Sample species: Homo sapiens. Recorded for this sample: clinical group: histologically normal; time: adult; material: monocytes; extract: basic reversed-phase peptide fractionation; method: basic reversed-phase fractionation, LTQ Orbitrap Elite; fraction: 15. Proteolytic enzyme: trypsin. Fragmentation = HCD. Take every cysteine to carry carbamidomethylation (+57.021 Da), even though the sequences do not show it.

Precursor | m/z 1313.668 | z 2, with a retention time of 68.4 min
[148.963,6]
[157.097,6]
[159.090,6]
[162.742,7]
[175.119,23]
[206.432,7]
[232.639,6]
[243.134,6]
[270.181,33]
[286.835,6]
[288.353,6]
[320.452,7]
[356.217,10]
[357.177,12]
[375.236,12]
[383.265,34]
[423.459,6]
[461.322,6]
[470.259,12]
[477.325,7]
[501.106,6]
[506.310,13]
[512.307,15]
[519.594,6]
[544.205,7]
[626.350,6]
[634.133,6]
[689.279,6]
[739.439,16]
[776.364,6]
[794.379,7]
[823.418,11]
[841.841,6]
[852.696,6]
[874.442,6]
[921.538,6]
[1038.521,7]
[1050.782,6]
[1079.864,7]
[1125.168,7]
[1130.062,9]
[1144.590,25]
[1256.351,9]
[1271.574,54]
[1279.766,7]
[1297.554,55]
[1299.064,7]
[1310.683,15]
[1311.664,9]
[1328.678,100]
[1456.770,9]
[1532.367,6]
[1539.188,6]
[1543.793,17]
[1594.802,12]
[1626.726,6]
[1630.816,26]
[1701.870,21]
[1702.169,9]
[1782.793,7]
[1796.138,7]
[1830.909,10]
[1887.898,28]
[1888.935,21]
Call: [Carbamyl]-ILLENLGEASSQPSPTQSVQETVR (secure)
Elemental formula: C110H184N32O42
Monoisotopic mass: 2625.3246 Da
Share of listed intensity explained: 49%
Bonds covered: 13 of 23
Interpreted peaks:
1328.68,y12
383.27,b3
270.18,b2
1887.90,y18
1630.82,y15
1144.59,y10
175.12,y1
1543.79,y14
739.44,b6
1310.68,y12-H2O
512.31,b4
375.24,y3
357.18,int. LEN
470.26,int. LLEN
1830.91,y17
356.22,int. LLE
1311.66,y12-NH3
626.35,b5
157.10,b1
243.13,int. LE